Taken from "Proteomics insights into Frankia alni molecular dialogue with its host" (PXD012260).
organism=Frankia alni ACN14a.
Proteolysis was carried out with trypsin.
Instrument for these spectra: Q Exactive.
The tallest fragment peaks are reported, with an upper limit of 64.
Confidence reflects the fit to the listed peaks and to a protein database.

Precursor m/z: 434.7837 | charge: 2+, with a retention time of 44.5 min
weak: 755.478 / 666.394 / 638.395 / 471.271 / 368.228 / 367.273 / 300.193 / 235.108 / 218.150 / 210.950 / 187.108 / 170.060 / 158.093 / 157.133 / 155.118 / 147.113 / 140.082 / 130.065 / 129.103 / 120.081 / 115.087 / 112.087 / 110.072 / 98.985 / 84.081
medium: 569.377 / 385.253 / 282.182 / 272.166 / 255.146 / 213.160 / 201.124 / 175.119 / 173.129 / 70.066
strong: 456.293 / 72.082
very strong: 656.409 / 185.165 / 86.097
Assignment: LVSIALPR (99%)
PTMs: none | Elemental formula: C40H73N11O10 | Share of listed intensity explained: 90% | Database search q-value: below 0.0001 | Source protein: Large ribosomal subunit protein uL5 (rplE, Q0RRQ9) | Precursor neutral mass: 867.553 Da
Fragment annotation: 70.066 immonium P | 72.082 immonium V | 86.097 immonium L/I | 112.087 immonium R-17 | 158.093 y(1)-17 | 173.129 int(SI-28) | 175.119 y(1) | 185.165 a(2) | 187.108 int(VS) | 201.124 int(SI) | 213.160 b(2) | 255.146 y(2)-17 | 282.182 b(3)-18 | 300.193 b(3) | 368.228 y(3)-17 | 385.253 y(3) | 456.293 y(4) | 569.377 y(5) | 638.395 y(6)-18 | 656.409 y(6) | 755.478 y(7)